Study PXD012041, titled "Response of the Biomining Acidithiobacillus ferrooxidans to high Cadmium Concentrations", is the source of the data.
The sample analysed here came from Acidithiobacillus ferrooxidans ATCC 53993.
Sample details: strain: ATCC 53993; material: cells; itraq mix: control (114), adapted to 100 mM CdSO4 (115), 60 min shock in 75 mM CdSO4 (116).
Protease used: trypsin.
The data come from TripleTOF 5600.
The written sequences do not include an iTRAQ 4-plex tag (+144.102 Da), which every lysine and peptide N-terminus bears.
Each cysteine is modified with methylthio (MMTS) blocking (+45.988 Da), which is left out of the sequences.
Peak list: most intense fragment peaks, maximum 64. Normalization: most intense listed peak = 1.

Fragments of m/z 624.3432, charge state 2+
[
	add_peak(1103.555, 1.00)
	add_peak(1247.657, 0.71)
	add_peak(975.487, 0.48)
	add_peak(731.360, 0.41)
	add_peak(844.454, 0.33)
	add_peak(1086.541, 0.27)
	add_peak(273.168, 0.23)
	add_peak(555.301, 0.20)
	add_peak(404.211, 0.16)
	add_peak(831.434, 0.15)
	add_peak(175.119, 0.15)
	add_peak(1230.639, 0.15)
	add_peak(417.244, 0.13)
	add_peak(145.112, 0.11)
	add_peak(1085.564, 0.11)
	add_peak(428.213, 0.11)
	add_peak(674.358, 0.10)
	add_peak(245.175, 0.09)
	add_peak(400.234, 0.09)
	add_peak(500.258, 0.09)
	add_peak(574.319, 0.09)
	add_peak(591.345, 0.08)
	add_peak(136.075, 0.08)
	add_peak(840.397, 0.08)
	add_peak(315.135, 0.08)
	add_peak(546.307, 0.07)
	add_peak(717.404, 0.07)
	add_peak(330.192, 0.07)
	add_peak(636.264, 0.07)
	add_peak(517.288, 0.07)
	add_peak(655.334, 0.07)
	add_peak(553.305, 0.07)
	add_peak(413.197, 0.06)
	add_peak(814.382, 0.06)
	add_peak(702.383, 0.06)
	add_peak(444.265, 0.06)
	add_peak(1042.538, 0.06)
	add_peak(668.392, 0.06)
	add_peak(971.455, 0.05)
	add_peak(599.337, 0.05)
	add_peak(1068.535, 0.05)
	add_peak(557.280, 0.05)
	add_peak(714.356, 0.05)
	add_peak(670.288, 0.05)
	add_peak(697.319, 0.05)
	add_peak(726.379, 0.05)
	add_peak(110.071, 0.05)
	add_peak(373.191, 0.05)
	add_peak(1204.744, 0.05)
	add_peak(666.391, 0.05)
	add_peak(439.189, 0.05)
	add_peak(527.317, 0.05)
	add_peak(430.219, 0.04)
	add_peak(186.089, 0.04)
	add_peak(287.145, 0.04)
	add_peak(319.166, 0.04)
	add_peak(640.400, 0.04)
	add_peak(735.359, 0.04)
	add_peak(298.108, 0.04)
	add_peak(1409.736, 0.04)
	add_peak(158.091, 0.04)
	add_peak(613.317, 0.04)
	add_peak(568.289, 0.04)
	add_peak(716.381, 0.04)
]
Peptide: QMIGQELER
Estimated confidence: probable
Elemental formula: C49[13C]3H90N15[15N]O17S | Intensity explained: 45% | Bonds covered: 7 of 8 | Protein match: Trigger factor (tig, B7J789) | Residues: 311-319 | Taxon: Acidithiobacillus ferrooxidans | Neutral mass: 1246.672 Da | Residues whose order the peaks leave open: L7-E8
Marked peaks: y1-NH3 at 158.09, y1 at 175.12, a1 at 245.18, b1 at 273.17, b2 at 404.21, y3 at 417.24, int. IGQE at 428.21, b3-NH3 at 500.26, b3 at 517.29, b4-NH3 at 557.28, b4 at 574.32, y5 at 674.36, b5 at 702.38, y6-NH3 at 714.36, y6 at 731.36, b6-NH3 at 814.38, y7 at 844.45, y8 at 975.49, p at 1247.66